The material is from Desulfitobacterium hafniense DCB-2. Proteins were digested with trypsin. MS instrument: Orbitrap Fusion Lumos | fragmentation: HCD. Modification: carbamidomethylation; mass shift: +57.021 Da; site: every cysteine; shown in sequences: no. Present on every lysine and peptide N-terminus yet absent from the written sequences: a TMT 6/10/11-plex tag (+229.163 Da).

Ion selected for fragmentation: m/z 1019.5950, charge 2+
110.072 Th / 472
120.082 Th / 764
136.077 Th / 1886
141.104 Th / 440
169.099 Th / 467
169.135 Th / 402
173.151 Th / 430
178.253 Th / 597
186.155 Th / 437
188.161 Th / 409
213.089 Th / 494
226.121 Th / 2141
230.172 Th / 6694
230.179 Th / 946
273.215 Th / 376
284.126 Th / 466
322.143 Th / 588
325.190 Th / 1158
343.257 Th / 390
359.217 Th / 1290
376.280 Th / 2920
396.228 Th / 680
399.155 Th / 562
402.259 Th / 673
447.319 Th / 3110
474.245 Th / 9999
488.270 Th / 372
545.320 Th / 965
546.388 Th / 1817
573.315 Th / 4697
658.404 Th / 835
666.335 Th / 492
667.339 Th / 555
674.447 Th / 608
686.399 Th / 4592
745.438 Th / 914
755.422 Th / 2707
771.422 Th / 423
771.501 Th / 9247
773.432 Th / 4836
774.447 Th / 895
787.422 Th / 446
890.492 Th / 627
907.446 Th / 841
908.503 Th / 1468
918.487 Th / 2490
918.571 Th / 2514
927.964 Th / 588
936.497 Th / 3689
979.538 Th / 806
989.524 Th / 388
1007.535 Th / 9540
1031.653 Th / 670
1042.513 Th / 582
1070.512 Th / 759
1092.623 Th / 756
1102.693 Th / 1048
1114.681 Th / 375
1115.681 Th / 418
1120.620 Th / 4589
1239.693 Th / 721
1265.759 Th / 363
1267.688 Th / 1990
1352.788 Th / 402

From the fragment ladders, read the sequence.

Precursor neutral mass is 2037.175 Da (m/z 1019.5950, charge state 2+).

The y ions, taken from the C-terminus, build up from water plus a proton (19.018):
y1 376.280: +357.262 = K(+229.16)
y2 447.319: +71.039 = A
y3 546.388: +99.069 = V
y4 674.447: +128.059 = Q
y5 771.501: +97.054 = P
y6 918.571: +147.070 = F
y7 1031.653: +113.082 = L/I
y8 1102.693: +71.040 = A
y9 1265.759: +163.066 = Y
y10 1352.788: +87.029 = S
Intact peptide (MH+) less the final y ion: 685.39 = residues left unassigned

Reading the b ions from the N-terminus, with a proton (1.007) as the start:
b1 359.217: +358.210 = E with the terminal +229.16
b2 474.245: +115.028 = D
b3 573.315: +99.070 = V
b4 686.399: +113.084 = L/I
b5 773.432: +87.033 = S
b6 936.497: +163.065 = Y
b7 1007.535: +71.038 = A
b8 1120.620: +113.085 = L/I
b9 1267.688: +147.068 = F

The assignment is EDVLSYALFPQVAK, and calculation gives its mass as 2037.155 Da. The steps do not tell L from I, so the letters chosen there are not shown by the ladders.

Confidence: 99%
Assignments: 120.082: imm(F); 136.077: imm(Y); 226.121: int PQ; 230.172: tag ion; 322.143: int SYA; 325.190: int PQV; 359.217: b1+; 376.280: y1+; 396.228: int PQVA; 447.319: y2+; 474.245: b2+; 545.320: a3+; 546.388: y3+; 573.315: b3+; 658.404: a4+; 674.447: y4+; 686.399: b4+; 745.438: a5+; 755.422: b5-H2O+; 771.501: y5+; 773.432: b5+; 908.503: a6+; 918.487: b6-H2O+; 918.571: y6+; 936.497: b6+; 979.538: a7+; 989.524: b7-H2O+; 1007.535: b7+; 1031.653: y7+; 1092.623: a8+; 1102.693: y8+; 1120.620: b8+; 1239.693: a9+; 1265.759: y9+; 1267.688: b9+; 1352.788: y10+